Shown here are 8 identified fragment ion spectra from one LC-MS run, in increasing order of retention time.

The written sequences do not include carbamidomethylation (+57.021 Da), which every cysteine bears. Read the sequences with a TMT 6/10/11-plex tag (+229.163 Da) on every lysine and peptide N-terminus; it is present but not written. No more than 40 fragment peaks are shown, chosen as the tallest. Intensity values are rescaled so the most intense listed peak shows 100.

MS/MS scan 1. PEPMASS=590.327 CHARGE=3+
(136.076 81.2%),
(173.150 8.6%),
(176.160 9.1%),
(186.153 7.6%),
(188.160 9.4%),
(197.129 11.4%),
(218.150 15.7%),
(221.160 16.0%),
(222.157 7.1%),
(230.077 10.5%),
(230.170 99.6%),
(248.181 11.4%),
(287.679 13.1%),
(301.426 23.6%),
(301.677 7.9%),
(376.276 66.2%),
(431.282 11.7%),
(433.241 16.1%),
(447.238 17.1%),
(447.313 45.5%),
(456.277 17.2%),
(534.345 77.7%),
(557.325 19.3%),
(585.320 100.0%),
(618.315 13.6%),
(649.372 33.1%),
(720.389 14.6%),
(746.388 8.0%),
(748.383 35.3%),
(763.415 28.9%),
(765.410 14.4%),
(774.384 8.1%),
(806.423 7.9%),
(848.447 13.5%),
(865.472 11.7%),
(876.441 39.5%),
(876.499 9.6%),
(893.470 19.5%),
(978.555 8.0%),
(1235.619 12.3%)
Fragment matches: {"376.276": "y1", "447.313": "y2", "534.345": "y3", "649.372": "y4", "763.415": "y5", "876.499": "y6", "301.677": "b3 2+", "765.410": "b4", "893.470": "b5", "447.238": "b5 2+", "1235.619": "b8", "618.315": "b8 2+", "746.388": "y5-NH3", "456.277": "b2-NH3", "585.320": "b3-NH3", "748.383": "b4-NH3", "876.441": "b5-NH3", "865.472": "a5", "230.077": "internal ND", "136.076": "imm(Y)", "230.170": "intact tag"}
Putative IDs:
1. SREYQLNDSAK [0.99]
Bond coverage: 8 of 10
Precursor neutral mass: 1767.959 Da
Order taken from the database: S1-E3

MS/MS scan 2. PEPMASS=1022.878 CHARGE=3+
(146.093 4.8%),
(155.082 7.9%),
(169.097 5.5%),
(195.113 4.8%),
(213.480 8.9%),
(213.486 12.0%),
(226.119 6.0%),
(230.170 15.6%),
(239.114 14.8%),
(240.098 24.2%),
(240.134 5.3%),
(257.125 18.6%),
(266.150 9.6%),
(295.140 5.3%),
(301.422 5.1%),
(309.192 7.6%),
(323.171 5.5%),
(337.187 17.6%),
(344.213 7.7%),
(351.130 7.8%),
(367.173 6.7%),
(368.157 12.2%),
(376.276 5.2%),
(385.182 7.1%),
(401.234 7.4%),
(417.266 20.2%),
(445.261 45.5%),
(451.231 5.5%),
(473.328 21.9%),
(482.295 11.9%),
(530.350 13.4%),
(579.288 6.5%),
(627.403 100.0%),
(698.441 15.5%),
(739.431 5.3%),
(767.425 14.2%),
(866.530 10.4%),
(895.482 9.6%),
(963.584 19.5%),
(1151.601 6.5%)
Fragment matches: {"376.276": "y1", "473.328": "y2", "530.350": "y3", "627.403": "y4", "698.441": "y5", "866.530": "y7", "963.584": "y8", "482.295": "y8 2+", "344.213": "b2", "445.261": "b3", "767.425": "b6", "895.482": "b7", "1151.601": "b9", "417.266": "a3", "739.431": "a6", "155.082": "internal PG", "169.097": "internal PA", "195.113": "internal PP", "226.119": "internal PQ", "240.134": "internal PAA", "257.125": "internal QQ", "266.150": "internal PPA", "323.171": "internal PPQ", "337.187": "internal PPAA", "385.182": "internal QQQ", "451.231": "internal PPQQ", "579.288": "internal PPQQQ", "230.170": "intact tag"}
Putative IDs:
1. GGTPPQQQQQQQQQPGASPPAAPGPK [0.90]
Bond coverage: 12 of 25
Precursor neutral mass: 3065.612 Da
Order taken from the database: G1-G2, P4-Q6, Q10-S18, P20-A21

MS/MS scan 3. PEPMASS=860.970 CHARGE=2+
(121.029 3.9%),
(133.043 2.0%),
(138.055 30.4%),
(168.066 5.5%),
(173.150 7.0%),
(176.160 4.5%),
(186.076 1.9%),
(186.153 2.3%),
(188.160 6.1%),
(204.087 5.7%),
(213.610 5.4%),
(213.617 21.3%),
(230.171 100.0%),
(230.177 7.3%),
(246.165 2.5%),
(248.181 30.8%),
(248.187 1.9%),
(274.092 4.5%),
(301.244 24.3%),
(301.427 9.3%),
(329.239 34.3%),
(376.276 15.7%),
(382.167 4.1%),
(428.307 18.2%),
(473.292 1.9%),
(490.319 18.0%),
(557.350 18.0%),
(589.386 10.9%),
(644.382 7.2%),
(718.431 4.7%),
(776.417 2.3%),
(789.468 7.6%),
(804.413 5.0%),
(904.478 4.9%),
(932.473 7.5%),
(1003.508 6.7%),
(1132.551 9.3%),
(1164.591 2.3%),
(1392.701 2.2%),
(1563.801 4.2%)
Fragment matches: {"376.276": "y1", "490.319": "y2", "589.386": "y3", "718.431": "y4", "789.468": "y5", "1164.591": "y8", "1392.701": "y10", "329.239": "b1", "428.307": "b2", "557.350": "b3", "644.382": "b4", "804.413": "b5", "932.473": "b6", "1003.508": "b7", "1132.551": "b8", "473.292": "y2-NH3", "301.244": "a1", "776.417": "a5", "904.478": "a6", "133.043": "imm(C(cam))", "230.171": "intact tag"}
Putative IDs:
1. VVESCQAEVNK [0.99]
Bond coverage: 10 of 10
Precursor neutral mass: 1719.925 Da
Order taken from the database: none

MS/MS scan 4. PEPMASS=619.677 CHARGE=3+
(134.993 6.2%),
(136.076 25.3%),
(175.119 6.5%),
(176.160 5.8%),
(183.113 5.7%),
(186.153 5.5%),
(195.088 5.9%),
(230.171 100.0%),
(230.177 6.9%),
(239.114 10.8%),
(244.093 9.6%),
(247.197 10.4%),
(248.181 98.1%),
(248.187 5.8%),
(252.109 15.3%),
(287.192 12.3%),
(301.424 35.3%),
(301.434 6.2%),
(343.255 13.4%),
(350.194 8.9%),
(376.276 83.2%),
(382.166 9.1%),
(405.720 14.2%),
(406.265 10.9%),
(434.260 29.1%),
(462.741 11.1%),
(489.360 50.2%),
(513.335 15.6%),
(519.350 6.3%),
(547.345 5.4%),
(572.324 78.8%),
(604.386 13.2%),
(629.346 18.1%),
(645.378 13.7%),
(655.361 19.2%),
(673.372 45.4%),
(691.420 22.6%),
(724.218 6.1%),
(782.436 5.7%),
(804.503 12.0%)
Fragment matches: {"376.276": "y1", "489.360": "y2", "604.386": "y3", "691.420": "y4", "804.503": "y5", "343.255": "b1", "572.324": "b3", "673.372": "b4", "405.720": "b5 2+", "462.741": "b6 2+", "655.361": "b4-H2O", "645.378": "a4", "239.114": "internal TH", "244.093": "internal NE", "252.109": "internal HN", "230.171": "intact tag"}
Putative IDs:
1. LNDTHNELSDIK [0.99]
Bond coverage: 10 of 11
Precursor neutral mass: 1856.009 Da
Order taken from the database: N2-D3

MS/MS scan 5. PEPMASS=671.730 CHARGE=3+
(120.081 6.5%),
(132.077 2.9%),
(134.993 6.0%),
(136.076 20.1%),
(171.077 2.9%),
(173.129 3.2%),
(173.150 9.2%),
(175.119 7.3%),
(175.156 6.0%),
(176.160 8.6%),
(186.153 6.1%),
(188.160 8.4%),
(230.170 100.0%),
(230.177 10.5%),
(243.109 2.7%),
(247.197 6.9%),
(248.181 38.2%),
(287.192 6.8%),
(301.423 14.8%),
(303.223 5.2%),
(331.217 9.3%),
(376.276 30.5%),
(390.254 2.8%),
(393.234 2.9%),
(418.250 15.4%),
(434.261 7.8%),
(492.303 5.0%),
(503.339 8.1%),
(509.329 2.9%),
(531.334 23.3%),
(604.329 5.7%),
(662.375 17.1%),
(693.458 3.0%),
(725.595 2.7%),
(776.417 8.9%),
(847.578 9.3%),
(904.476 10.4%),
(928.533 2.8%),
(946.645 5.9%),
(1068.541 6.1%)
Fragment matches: {"376.276": "y1", "847.578": "y3", "946.645": "y4", "331.217": "b1", "418.250": "b2", "531.334": "b3", "662.375": "b4", "776.417": "b5", "904.476": "b6", "303.223": "a1", "390.254": "a2", "503.339": "a3", "136.076": "imm(Y)", "230.170": "intact tag"}
Putative IDs:
1. TSLMNQYVNKK [0.99]
Bond coverage: 9 of 10
Precursor neutral mass: 2012.168 Da
Order taken from the database: N9-K10

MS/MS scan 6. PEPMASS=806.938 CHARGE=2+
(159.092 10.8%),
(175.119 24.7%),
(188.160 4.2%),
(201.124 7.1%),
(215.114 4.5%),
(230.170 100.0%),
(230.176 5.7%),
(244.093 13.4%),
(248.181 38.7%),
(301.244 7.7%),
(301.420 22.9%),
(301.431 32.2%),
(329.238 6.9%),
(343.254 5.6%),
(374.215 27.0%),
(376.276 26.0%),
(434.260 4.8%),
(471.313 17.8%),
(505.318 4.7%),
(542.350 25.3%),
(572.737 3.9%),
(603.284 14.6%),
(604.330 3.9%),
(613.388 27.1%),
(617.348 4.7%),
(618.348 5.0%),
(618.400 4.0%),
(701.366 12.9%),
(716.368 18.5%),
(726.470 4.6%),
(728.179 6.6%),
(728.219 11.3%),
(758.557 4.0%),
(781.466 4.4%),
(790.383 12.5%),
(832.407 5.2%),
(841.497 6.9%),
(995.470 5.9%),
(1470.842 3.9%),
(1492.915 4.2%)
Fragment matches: {"376.276": "y1", "505.318": "y2", "618.400": "y3", "781.466": "y4", "329.238": "b1", "701.366": "b4", "832.407": "b5", "995.470": "b6", "301.244": "a1", "230.170": "intact tag"}
Putative IDs:
1. VNEEMYIEK [0.90]
Bond coverage: 6 of 8
Precursor neutral mass: 1611.861 Da
Order taken from the database: N2-E4

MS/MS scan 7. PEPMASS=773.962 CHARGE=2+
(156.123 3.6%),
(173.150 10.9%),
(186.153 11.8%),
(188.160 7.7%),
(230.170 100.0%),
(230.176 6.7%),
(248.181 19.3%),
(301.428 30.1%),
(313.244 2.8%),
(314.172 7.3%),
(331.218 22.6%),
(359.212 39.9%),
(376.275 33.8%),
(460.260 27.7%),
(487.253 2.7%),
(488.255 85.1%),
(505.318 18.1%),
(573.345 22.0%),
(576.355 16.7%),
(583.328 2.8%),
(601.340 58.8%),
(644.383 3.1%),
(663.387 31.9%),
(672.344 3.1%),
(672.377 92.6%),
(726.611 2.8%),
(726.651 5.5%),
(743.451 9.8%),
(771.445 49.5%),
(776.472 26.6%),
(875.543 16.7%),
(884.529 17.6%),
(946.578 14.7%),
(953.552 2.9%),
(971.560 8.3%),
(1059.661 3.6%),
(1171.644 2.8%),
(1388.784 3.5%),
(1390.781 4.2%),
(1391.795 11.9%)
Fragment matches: {"376.275": "y1", "505.318": "y2", "576.355": "y3", "663.387": "y4", "776.472": "y5", "875.543": "y6", "946.578": "y7", "1059.661": "y8", "359.212": "b1", "488.255": "b2", "601.340": "b3", "672.377": "b4", "771.445": "b5", "884.529": "b6", "971.560": "b7", "1171.644": "b9", "583.328": "b3-H2O", "953.552": "b7-H2O", "331.218": "a1", "460.260": "a2", "573.345": "a3", "644.383": "a4", "743.451": "a5", "314.172": "internal EIA", "230.170": "intact tag"}
Putative IDs:
1. EEIAVLSAEK [0.99]
Bond coverage: 9 of 9
Precursor neutral mass: 1545.909 Da
Order taken from the database: none

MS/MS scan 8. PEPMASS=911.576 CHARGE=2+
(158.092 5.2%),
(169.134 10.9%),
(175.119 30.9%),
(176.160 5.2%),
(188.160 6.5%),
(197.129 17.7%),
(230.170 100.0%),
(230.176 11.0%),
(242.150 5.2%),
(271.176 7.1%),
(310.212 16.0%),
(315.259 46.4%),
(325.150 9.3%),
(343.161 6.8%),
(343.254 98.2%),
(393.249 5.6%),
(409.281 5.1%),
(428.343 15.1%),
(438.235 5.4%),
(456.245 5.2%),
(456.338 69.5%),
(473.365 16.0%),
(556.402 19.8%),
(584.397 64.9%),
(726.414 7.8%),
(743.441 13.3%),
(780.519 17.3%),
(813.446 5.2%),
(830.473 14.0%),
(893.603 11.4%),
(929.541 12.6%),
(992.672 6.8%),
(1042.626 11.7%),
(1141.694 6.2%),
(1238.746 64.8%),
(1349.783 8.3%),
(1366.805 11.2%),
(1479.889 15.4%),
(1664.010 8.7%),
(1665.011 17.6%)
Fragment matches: {"175.119": "y1", "743.441": "y7", "830.473": "y8", "929.541": "y9", "1042.626": "y10", "1141.694": "y11", "1238.746": "y12", "1366.805": "y13", "1479.889": "y14", "343.254": "b1", "456.338": "b2", "584.397": "b3", "780.519": "b5", "893.603": "b6", "992.672": "b7", "158.092": "y1-NH3", "271.176": "y2-NH3", "726.414": "y7-NH3", "813.446": "y8-NH3", "1349.783": "y13-NH3", "315.259": "a1", "428.343": "a2", "556.402": "a3", "169.134": "internal PV-CO", "197.129": "internal PV", "242.150": "internal LQ", "310.212": "internal PVI", "343.161": "internal PSGT", "409.281": "internal PVIV", "456.245": "internal PSGTI", "230.170": "intact tag"}
Putative IDs:
1. LLQPVIVSPSGTILR [0.99]
Bond coverage: 9 of 14
Precursor neutral mass: 1821.137 Da
Order taken from the database: P9-L14

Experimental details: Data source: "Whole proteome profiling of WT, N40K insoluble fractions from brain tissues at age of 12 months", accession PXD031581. The biological material was derived from Mus musculus. The sample: run type: fraction series; material: hippocampus; time: 12 months of age; extract: RIPA-insoluble fraction (8 M urea, 2% SDS); tmt mix: wild type and N40K transgenic; fraction: 35. The digest was prepared with trypsin. MS instrument: Q Exactive HF | fragmentation: HCD.